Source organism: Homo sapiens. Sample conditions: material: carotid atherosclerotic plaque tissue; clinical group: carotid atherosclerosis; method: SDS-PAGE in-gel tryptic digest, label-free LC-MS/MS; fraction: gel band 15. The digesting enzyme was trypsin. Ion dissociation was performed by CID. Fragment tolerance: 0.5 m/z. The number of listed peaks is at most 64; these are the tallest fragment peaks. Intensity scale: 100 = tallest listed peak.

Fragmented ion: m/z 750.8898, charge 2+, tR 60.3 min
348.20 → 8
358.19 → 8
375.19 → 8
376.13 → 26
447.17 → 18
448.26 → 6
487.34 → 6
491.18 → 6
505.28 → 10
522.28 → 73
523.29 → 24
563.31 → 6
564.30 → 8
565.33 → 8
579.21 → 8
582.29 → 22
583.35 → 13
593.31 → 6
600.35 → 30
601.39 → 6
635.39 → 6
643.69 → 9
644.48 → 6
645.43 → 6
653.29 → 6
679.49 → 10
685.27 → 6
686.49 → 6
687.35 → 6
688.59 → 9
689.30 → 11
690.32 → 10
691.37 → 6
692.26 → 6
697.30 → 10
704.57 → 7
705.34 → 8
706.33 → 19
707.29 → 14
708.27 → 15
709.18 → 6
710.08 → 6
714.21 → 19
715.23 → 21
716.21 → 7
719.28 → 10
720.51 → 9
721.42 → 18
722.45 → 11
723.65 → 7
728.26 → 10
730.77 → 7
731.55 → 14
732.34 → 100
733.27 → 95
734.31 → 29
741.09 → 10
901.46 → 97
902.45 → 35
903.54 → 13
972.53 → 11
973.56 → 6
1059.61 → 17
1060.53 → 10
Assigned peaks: 579.21 -> y5; 901.46 -> y9; 972.53 -> y10 +A; 1059.61 -> y11 +S; 600.35 -> b6; 697.30 -> b7 +P; 689.30 -> y7-H2O; 582.29 -> b6-H2O; 679.49 -> b7-H2O; 601.39 -> b6 13C; 902.45 -> y9 13C; 973.56 -> y10 13C; 1060.53 -> y11 13C
Possible peptides:
1. ITQVSAPPAGSM[Oxidation]TPK [high]
Elemental formula: C64H109N17O22S
Monoisotopic mass: 1499.7654 Da
Error: -0.2 ppm
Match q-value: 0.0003
Protein: PTB domain-containing engulfment adapter protein 1 (GULP1, Q9UBP9)
Position in protein: 196-210
Organism: Homo sapiens
Neutral mass: 1499.765 Da
Order not fixed by the main ion series: I1-V4, P8-G10, S11-K15